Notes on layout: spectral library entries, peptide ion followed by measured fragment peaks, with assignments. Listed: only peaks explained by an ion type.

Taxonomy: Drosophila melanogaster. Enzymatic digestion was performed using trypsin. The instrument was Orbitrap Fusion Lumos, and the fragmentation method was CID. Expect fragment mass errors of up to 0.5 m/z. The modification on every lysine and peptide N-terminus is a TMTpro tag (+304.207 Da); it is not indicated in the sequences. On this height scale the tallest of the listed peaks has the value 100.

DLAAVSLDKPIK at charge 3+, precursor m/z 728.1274
420.24	18	b1
451.33	24	y1
533.27	5	b2
547.53	100	y4 2+
661.50	59	y3
662.48	13	y3 13C
675.47	10	b4
705.08	20	y7 2+
761.56	56	b9 2+
774.50	16	b5
775.48	3	b5 13C
861.53	6	b6
862.57	3	b6 13C
866.76	24	b11 2+
882.20	17	y11 2+
956.63	6	b7-H2O
1089.63	53	b8
1090.60	21	b8 13C
ID confidence: almost certain, 99%

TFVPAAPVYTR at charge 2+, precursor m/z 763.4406
378.30	5	a1
406.35	33	b1
407.32	5	b1 13C
422.25	4	y3-NH3
525.29	6	a2
535.39	7	b2-H2O
553.37	42	b2
618.35	8	y5-NH3
624.43	14	a3
635.32	15	y5
652.42	100	b3
777.48	4	y7
820.49	4	b5
874.45	90	y8
891.54	18	b6
973.56	13	y9
1087.71	6	b8
1120.53	11	y10
ID confidence: almost certain, 99%